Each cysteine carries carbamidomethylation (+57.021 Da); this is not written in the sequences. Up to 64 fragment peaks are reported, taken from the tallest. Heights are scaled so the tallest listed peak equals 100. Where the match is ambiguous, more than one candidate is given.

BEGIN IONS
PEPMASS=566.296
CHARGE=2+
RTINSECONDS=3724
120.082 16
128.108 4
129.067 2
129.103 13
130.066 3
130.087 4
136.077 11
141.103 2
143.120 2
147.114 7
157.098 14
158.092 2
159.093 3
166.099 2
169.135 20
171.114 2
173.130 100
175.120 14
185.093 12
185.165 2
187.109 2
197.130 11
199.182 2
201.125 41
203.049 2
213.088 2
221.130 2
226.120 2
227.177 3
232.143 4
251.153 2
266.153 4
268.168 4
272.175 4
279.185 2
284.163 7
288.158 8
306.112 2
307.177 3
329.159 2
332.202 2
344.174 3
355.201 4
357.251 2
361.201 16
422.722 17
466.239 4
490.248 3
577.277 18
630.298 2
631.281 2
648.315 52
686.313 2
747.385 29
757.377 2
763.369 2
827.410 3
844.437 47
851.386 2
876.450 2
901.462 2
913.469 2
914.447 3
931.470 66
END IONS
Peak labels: 175.12: y1 +R, 361.20: y2 +W, 490.25: y3 +E, 577.28: y4 +S, 648.32: y5 +A, 747.39: y6 +V, 844.44: y7 +P, 422.72: y7 2+, 931.47: y8 +S, 466.24: y8 2+, 201.13: b2 +TV, 288.16: b3 +S, 158.09: y1-NH3, 344.17: y2-NH3, 827.41: y7-NH3, 914.45: y8-NH3, 173.13: a2, 143.12: internal VA-CO, 157.10: internal SP-CO, 169.14: internal PV-CO, 171.11: internal VA, 185.09: internal SP, 187.11: internal VS, 197.13: internal PV, 266.15: internal VSP-H2O, 268.17: internal PVA, 284.16: internal VSP, 355.20: internal SPVA, 159.09: imm W
Possible peptides:
- TVSPVASEWR (confidence 99%)
Mods: none
Elemental formula: C50H78N14O16
Theoretical neutral mass: 1130.5720 Da
Intensity explained: 81%
Cleavages seen: 8 of 9
Cleavage: one end was not made by the enzyme

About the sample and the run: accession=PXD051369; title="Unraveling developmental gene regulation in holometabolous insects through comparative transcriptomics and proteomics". The sample originates from Bombyx mori. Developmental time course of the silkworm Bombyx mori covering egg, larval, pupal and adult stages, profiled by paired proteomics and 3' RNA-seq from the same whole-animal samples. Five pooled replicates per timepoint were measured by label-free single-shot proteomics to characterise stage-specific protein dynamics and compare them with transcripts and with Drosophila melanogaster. Conditions of this sample: material: whole animal; time: egg, freshly laid (white); stage: egg. Protease: trypsin. Peptides were fragmented with HCD and the spectra were recorded on Orbitrap Exploris 480.